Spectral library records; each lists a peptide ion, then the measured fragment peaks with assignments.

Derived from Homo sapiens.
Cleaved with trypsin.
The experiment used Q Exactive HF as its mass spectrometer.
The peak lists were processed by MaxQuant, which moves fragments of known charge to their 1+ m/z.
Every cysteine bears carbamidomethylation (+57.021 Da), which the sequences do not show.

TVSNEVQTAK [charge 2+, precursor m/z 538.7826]
[
101.071 = 6 Q immonium
117.066 = 1
117.102 = 1
120.081 = 1
128.107 = 3
129.102 = 8 y1-H2O
130.086 = 3 y1-NH3
133.043 = 3
136.076 = 3
145.061 = 1
147.113 = 5 y1
157.061 = 1
173.092 = 1 internal TA
173.128 = 100 a2
175.119 = 2
187.108 = 2 internal VS
201.123 = 23 b2
202.082 = 4 internal SN
213.087 = 1
218.150 = 2 y2
223.108 = 1
230.113 = 1 internal QT
251.103 = 1
268.129 = 1
290.145 = 3
299.061 = 3
301.058 = 3
312.177 = 3
319.197 = 7 y3
331.125 = 4 internal SNE
332.160 = 1
372.223 = 3
385.171 = 1 b4-NH3
405.172 = 2
417.034 = 1
429.245 = 2 y4-H2O
430.193 = 2 internal VSNE
430.229 = 3 y4-NH3
447.256 = 6 y4
531.241 = 1 b5
531.314 = 1
546.324 = 9 y5
599.290 = 2
632.301 = 1
643.341 = 1
657.355 = 1 y6-H2O
659.300 = 1
675.367 = 6 y6
702.988 = 1
727.351 = 1
744.388 = 2
789.410 = 6 y7
858.431 = 2 y8-H2O
859.417 = 1 b8
876.442 = 69 y8
1308.634 = 3
]
Estimated confidence: 99%

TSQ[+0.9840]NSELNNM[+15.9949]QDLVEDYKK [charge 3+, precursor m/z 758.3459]
[
101.071 = 15 Q immonium
102.055 = 41 E immonium
116.071 = 21
129.102 = 69 y1-H2O
130.086 = 20 y1-NH3
143.081 = 22
147.113 = 55 y1
157.133 = 96
161.092 = 100 a2
171.076 = 53 b2-H2O
185.128 = 69
189.087 = 88 b2
199.071 = 17 internal SQ[+0.9840]-H2O
199.180 = 13
202.082 = 17 internal NS
217.082 = 29 internal SQ[+0.9840]
228.134 = 11 internal LN
243.134 = 13 internal EL
244.093 = 12 internal Q[+0.9840]N
246.181 = 11
275.207 = 23 y2
292.165 = 11 internal YK
300.119 = 40 b3-H2O
313.114 = 17 internal SQ[+0.9840]N-H2O
314.171 = 11
331.124 = 15 internal SQ[+0.9840]N
375.224 = 15
438.271 = 41 y3
443.213 = 14
461.119 = 19
488.308 = 11
539.283 = 11
553.298 = 45 y4
594.799 = 23
603.334 = 12
645.802 = 12
664.329 = 16 y5-H2O
674.371 = 22
682.340 = 67 y5
781.409 = 56 y6
788.414 = 41
859.451 = 66
894.493 = 40 y7
988.494 = 59
1009.520 = 52 y8
1026.519 = 12
1117.536 = 80
1137.576 = 25 y9
1284.611 = 14 y10
1315.756 = 17
1398.656 = 44 y11
1448.699 = 22 y12-CH4SO
1495.675 = 16 y12-NH3
1512.695 = 51 y12
1515.763 = 43
1625.781 = 60 y13
1754.823 = 26 y14
1841.857 = 41 y15
1891.900 = 20 y16-CH4SO
1938.870 = 41 y16-NH3
1955.896 = 42 y16
2066.920 = 19 y17-H2O
2084.941 = 41 y17
2171.971 = 14 y18
]
Estimated confidence: 90%
Close rivals: TSQN[+0.9840]SELNNM[+15.9949]QDLVEDYKK 10%